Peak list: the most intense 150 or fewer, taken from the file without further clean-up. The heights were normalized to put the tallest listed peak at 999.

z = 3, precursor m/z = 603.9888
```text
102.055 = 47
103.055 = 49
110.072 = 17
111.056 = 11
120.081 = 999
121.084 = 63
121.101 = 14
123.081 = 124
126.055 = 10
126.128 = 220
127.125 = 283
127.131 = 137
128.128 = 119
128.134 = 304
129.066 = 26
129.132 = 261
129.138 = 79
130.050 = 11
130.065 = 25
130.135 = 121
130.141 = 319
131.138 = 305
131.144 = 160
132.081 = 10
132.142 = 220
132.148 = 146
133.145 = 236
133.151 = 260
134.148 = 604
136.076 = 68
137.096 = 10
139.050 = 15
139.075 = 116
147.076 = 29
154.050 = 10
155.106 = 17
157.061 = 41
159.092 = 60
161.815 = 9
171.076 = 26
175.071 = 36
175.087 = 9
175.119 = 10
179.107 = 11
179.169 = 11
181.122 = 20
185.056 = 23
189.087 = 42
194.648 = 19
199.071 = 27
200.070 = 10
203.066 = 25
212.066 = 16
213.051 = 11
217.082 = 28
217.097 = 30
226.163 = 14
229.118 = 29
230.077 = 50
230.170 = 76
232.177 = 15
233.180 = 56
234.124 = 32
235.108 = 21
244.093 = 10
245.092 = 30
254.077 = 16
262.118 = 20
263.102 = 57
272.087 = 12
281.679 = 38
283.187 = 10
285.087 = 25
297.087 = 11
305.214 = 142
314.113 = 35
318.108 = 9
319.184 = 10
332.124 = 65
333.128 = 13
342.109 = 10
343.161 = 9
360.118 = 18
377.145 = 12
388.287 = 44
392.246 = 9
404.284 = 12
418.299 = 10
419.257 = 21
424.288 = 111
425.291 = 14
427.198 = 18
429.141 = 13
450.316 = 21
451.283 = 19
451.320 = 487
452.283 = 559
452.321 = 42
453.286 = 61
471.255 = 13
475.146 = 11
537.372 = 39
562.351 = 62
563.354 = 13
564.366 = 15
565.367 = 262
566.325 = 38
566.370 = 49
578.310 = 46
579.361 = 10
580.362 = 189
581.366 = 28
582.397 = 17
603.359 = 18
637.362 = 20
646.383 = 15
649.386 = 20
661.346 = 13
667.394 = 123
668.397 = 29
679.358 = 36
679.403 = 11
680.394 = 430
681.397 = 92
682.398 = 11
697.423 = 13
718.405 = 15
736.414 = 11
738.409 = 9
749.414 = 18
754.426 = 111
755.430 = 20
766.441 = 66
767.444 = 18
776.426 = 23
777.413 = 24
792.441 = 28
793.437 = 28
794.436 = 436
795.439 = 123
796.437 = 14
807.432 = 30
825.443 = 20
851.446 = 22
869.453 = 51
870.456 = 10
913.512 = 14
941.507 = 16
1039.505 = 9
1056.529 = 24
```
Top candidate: [+304.2071]-FLDNFDSSEK[+304.2071] (confidence 0.99)
Formula: C69[13C]14H126N14[15N]4O26
Precursor error: +0.2 ppm
Matched intensity: 84%
Cleavages seen: 9 of 9
Protein: Calcyphosin (CAPS, Q13938)
Position in protein: 230-239
Species: Homo sapiens
Fragment annotation: y1 (451.320), y1++ (226.163), y2 (580.362), y3 (667.394), y4 (754.426), y5 (869.453), b1 (452.283), b2 (565.367), b3 (680.394), b4 (794.436), b5 (941.507), b6 (1056.529), y2-H2O (562.351), y2-H2O++ (281.679), y3-H2O (649.386), y4-H2O (736.414), y5-H2O (851.446), b4-H2O (776.426), b4-NH3 (777.413), b6-NH3 (1039.505), a1 (424.288), a2 (537.372), a4 (766.441), a5 (913.512), internal SS-CO (147.076), internal SS-H2O (157.061), internal SS (175.071), internal DS-H2O (185.056), internal SE-CO (189.087), internal SE-H2O (199.071), internal DS (203.066), internal SE (217.082), internal LD (229.118), internal DN (230.077), internal NF-CO (234.124), internal FD-CO (235.108), internal NF (262.118), internal FD (263.102), internal LDN (343.161), internal DNF (377.145), imm E (102.055), imm F (120.081), tag ion (305.214), tag reporter (126.128), tag reporter (127.125), tag reporter (127.131), tag reporter (128.128), tag reporter (128.134), tag reporter (129.132), tag reporter (129.138), tag reporter (130.135), tag reporter (130.141), tag reporter (131.138), tag reporter (131.144), tag reporter (132.142), tag reporter (132.148), tag reporter (133.145), tag reporter (133.151), tag reporter (134.148), imm F iso1 (121.084), a1 iso1 (425.291), y1 iso1 (452.321), b1 iso1 (453.286), y2-H2O iso1 (563.354), b2 iso1 (566.370), y2 iso1 (581.366), y3 iso1 (668.397), b3 iso1 (681.397), b3 iso2 (682.398), y4 iso1 (755.430), a4 iso1 (767.444), b4 iso1 (795.439), b4 iso2 (796.437), y5 iso1 (870.456)

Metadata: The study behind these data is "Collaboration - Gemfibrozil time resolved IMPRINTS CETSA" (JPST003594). The origin of the sample is Homo sapiens. Experimental condition: strain: PC3; fraction: 12. Enzyme used for proteolysis: trypsin. Note that the data were acquired on Q Exactive with HCD fragmentation.